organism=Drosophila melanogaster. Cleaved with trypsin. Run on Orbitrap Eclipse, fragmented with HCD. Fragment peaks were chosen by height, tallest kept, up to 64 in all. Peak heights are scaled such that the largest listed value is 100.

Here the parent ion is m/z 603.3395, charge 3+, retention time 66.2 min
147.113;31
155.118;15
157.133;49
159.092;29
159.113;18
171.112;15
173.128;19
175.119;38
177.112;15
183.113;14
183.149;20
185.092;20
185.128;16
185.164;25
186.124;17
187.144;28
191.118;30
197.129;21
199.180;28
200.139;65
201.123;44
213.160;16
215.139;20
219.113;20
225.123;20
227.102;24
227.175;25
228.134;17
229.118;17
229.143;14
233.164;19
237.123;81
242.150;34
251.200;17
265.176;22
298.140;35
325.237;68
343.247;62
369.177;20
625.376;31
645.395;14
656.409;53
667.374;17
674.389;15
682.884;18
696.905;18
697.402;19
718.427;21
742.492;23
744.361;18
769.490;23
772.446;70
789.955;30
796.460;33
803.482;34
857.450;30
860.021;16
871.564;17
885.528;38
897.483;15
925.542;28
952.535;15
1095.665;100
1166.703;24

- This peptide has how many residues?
  16 residues.

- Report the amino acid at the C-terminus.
  It is arginine (R).

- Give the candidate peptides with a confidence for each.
  IQSSPEAPLIFSLLHR, almost certain

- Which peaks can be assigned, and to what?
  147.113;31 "?"
155.118;15 "?"
157.133;49 "?"
159.092;29 "?"
159.113;18 "?"
171.112;15 "?"
173.128;19 "?"
175.119;38 "y1+"
177.112;15 "?"
183.113;14 "?"
183.149;20 "?"
185.092;20 "?"
185.128;16 "?"
185.164;25 "?"
186.124;17 "?"
187.144;28 "?"
191.118;30 "?"
197.129;21 "?"
199.180;28 "?"
200.139;65 "?"
201.123;44 "?"
213.160;16 "?"
215.139;20 "?"
219.113;20 "?"
225.123;20 "b2-NH3+"
227.102;24 "?"
227.175;25 "?"
228.134;17 "?"
229.118;17 "?"
229.143;14 "?"
233.164;19 "?"
237.123;81 "?"
242.150;34 "b2+"
251.200;17 "?"
265.176;22 "?"
298.140;35 "int(PEA)"
325.237;68 "?"
343.247;62 "?"
369.177;20 "?"
625.376;31 "y5+"
645.395;14 "?"
656.409;53 "?"
667.374;17 "?"
674.389;15 "?"
682.884;18 "?"
696.905;18 "y12++"
697.402;19 "y12++ M+1"
718.427;21 "?"
742.492;23 "?"
744.361;18 "?"
769.490;23 "?"
772.446;70 "y6+"
789.955;30 "?"
796.460;33 "?"
803.482;34 "?"
857.450;30 "?"
860.021;16 "?"
871.564;17 "?"
885.528;38 "y7+"
897.483;15 "?"
925.542;28 "?"
952.535;15 "?"
1095.665;100 "y9+"
1166.703;24 "y10+"

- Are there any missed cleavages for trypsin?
  Count: 0.

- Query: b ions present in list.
  b2.

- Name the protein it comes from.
  Dipeptidyl peptidase 3 (DppIII, Q9VHR8), residues 115 to 130; it is shared, with other genes numbering 1.